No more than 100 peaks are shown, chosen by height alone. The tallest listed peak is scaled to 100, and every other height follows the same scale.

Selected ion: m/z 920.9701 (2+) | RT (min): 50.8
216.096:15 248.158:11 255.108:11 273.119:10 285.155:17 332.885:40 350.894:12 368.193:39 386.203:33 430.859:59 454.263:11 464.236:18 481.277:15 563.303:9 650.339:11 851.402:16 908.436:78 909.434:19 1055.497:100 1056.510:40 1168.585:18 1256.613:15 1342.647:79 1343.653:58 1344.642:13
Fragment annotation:
int. NT 216.096
y2 248.158
int. GNT-H2O 255.108
int. GNT 273.119
b3 285.155
b4-H2O 368.193
b4 386.203
y4 464.236
b5-H2O 481.277
y5 563.303
y6 650.339
y9 851.402
y10 908.436
y10 isotope 909.434
y11 1055.497
y12 1168.585
y14 1342.647
y14 isotope 1343.653
Putative IDs: {"LGNTISSLFGGGSSVSETK": "very strong, 99%"}
Modifications: none | Formula: C78H129N21O30 | Theoretical neutral mass: 1839.9214 Da | Cleavages seen: 11 of 18 | Order not fixed by the main ion series: L1-N3, G11-S13, S16-E17, T18-K19

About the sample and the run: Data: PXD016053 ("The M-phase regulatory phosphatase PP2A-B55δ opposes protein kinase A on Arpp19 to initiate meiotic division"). Species: Xenopus laevis. Proteins were digested with trypsin. Instrument of acquisition: Q Exactive Plus.